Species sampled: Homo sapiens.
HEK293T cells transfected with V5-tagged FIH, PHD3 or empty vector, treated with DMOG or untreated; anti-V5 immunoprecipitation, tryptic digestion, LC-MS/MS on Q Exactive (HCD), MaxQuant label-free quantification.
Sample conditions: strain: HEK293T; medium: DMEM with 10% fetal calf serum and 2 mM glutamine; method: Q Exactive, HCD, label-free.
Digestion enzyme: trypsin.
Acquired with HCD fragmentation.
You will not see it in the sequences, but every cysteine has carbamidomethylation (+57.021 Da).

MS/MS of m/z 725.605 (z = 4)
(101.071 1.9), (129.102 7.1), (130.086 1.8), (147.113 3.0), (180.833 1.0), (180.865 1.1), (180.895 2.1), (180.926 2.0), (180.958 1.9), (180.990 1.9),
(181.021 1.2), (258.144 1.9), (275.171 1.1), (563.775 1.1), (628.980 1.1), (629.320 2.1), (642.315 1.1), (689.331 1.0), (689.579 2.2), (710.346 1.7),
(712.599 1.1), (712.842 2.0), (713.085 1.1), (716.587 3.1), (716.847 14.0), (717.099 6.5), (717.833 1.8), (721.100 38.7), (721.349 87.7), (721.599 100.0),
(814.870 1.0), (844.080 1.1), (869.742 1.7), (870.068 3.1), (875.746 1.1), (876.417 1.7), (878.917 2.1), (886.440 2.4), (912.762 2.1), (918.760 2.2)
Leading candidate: QDKEKQEEKKESETSREDEYKQK (0.90)
Mods: none | Chemical formula: C119H195N35O49 | Monoisotopic mass: 2898.3843 Da | Intensity explained: 81% | Backbone bonds with an ion: 7 of 22 | From protein: Protein phosphatase 1 regulatory subunit 12A (PPP1R12A, O14974) | Protein positions: 735-757 | Taxon: Homo sapiens | Measured neutral mass: 2898.391 Da | Residues whose order the peaks leave open: Q1-K5, Q6-E8, E11-E13, T14-K21
Explained peaks: a(1) at 101.071, y(1)-H2O at 129.102, y(1)-NH3 at 130.086, y(1) at 147.113, y(2)-NH3 at 258.144, y(2) at 275.171, b(9)-NH3^2 at 563.775, y(15)^3 at 628.980, b(5) at 629.320, y(10)^2 at 642.315, precursor-H2O^4 at 721.100, precursor-NH3^4 at 721.349, precursor-NH3^4 13C at 721.599, y(13)^2 at 814.870, b(21)^3 at 875.746, y(14)^2 at 878.917